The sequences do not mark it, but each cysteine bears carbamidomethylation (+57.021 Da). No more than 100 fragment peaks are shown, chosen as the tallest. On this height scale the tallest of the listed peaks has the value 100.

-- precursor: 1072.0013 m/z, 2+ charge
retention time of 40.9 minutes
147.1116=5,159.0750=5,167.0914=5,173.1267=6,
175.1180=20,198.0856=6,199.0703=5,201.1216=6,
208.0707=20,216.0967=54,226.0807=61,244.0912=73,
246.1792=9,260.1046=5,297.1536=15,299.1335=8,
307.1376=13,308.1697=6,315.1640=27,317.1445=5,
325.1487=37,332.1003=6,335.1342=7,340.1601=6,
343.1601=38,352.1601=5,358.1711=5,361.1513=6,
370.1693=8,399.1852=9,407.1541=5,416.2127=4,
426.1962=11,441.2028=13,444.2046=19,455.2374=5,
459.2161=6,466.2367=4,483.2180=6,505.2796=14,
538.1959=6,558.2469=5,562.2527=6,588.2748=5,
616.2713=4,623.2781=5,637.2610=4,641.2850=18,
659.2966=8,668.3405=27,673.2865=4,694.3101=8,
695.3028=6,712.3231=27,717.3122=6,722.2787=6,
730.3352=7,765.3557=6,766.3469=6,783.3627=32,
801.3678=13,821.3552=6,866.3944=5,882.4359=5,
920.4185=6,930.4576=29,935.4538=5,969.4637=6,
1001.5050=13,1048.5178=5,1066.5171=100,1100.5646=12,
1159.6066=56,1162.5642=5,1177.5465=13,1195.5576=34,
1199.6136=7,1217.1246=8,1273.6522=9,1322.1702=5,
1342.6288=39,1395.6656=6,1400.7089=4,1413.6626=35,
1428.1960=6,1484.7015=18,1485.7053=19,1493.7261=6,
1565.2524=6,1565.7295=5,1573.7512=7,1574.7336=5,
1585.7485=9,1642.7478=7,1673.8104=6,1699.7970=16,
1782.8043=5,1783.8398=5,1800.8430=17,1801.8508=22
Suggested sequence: (+42.01)-NSVTGGTAAFEPSVDYCVVK
Estimated confidence: 90%
Lower-ranked matches: none
Calculated mass: 2141.9939 Da
Matched intensity: 67%
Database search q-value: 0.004
From protein: Multifunctional protein CAD (CAD, P27708)
Location: 720-739
Observed mass: 2141.988 Da
Order taken from the database: N1-S2, C17-V18
Fragment ions: y1 = 147.11; int(TG) = 159.08; int(VT-CO) = 173.13; int(VT) = 201.12; a2 = 216.10; b2-H2O = 226.08; b2 = 244.09; y2 = 246.18; int(CV) = 260.10; a3 = 315.16; int(TGGT) = 317.14; b3-H2O = 325.15; b3 = 343.16; int(PSVD) = 399.19; a4 = 416.21; b4-H2O = 426.20; b4 = 444.20; b5-H2O = 483.22; y4 = 505.28; int(VDYC) = 538.20; b6 = 558.25; b7-H2O = 641.29; b7 = 659.30; y5 = 668.34; b8-H2O = 712.32; int(PSVDYC) = 722.28; b8 = 730.34; y6-H2O = 765.36; y6-NH3 = 766.35; y6 = 783.36; b9 = 801.37; y7 = 882.44; y8 = 969.46; y9-H2O = 1048.52; y9 = 1066.52; y10-H2O = 1177.55; y10 = 1195.56; y11 = 1342.63; y12-H2O = 1395.67; y12 = 1413.66; y13 = 1484.70; y13 isotope = 1485.71; y14 = 1585.75; y15 = 1642.75; y16 = 1699.80; y17-H2O = 1782.80; y17 = 1800.84; y17 isotope = 1801.85

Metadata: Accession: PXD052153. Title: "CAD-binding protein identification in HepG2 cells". The sample was prepared from Homo sapiens. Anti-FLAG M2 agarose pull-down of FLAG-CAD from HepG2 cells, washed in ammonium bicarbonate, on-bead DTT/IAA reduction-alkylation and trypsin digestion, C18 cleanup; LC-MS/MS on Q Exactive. Proteins were digested with trypsin. The spectra come from Q Exactive, and fragmentation was by HCD.